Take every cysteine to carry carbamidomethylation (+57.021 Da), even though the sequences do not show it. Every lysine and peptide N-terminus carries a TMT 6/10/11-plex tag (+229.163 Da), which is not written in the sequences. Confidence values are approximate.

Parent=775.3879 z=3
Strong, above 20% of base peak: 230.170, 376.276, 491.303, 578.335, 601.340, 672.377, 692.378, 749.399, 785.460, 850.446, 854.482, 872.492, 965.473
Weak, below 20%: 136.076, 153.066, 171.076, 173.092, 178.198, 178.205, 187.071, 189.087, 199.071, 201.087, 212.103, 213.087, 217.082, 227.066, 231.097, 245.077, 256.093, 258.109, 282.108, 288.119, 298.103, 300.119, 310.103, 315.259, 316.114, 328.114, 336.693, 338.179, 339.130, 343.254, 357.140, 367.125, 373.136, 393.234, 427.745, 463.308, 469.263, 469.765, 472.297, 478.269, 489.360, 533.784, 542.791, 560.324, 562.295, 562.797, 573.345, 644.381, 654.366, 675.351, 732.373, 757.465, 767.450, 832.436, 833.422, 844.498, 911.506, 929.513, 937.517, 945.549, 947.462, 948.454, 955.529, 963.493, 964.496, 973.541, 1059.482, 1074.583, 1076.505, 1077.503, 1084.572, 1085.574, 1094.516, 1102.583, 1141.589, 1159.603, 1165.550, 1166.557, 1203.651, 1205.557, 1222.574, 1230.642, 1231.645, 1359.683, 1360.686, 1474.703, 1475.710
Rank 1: LEEALSTEGAEDTGNSDK
Match probability: 0.99
Theoretical neutral mass: 2323.1433 Da
Precursor error: -0.6 ppm
Share of listed intensity explained: 87%
Bond coverage: 17 of 17
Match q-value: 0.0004
Protein's organism: Mus musculus
Precursor neutral mass: 2323.142 Da
Order taken from the database: none
Peaks accounted for: 376.28 is y1; 491.30 is y2; 578.34 is y3; 692.38 is y4; 749.40 is y5; 850.45 is y6; 965.47 is y7; 1094.52 is y8; 1165.55 is y9; 1222.57 is y10; 343.25 is b1; 472.30 is b2; 601.34 is b3; 672.38 is b4; 785.46 is b5; 872.49 is b6; 973.54 is b7; 1102.58 is b8; 1159.60 is b9; 1230.64 is b10; 1359.68 is b11; 1474.70 is b12; 560.32 is y3-H2O; 675.35 is y4-NH3; 338.18 is y4-NH3++; 732.37 is y5-NH3; 832.44 is y6-H2O; 833.42 is y6-NH3; 947.46 is y7-H2O; 948.45 is y7-NH3; 1076.51 is y8-H2O; 1205.56 is y10-NH3; 654.37 is b4-H2O; 767.45 is b5-H2O; 854.48 is b6-H2O; 955.53 is b7-H2O; 1084.57 is b8-H2O; 1141.59 is b9-H2O; 315.26 is a1; 573.35 is a3; 644.38 is a4; 757.47 is a5; 844.50 is a6; 945.55 is a7; 1074.58 is a8; 171.08 is ST-H2O internal; 173.09 is EA-CO internal; 187.07 is EG internal; 189.09 is ST internal; 199.07 is DT-H2O internal; 201.09 is EA internal; 213.09 is TE-H2O internal; 217.08 is DT internal; 227.07 is ED-H2O internal; 231.10 is TE internal; 245.08 is ED internal; 258.11 is EGA internal; 288.12 is TEG internal; 298.10 is AED-H2O internal; 316.11 is AED internal; 373.14 is GAED internal; 230.17 is whole tag; 1077.50 is y8-H2O isotope; 1085.57 is b8-H2O isotope; 1166.56 is y9 isotope; 1231.65 is b10 isotope; 1360.69 is b11 isotope; 1475.71 is b12 isotope

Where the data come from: Derived from Mus musculus. The protease here was trypsin. Recorded with HCD fragmentation (instrument: Orbitrap Fusion Lumos).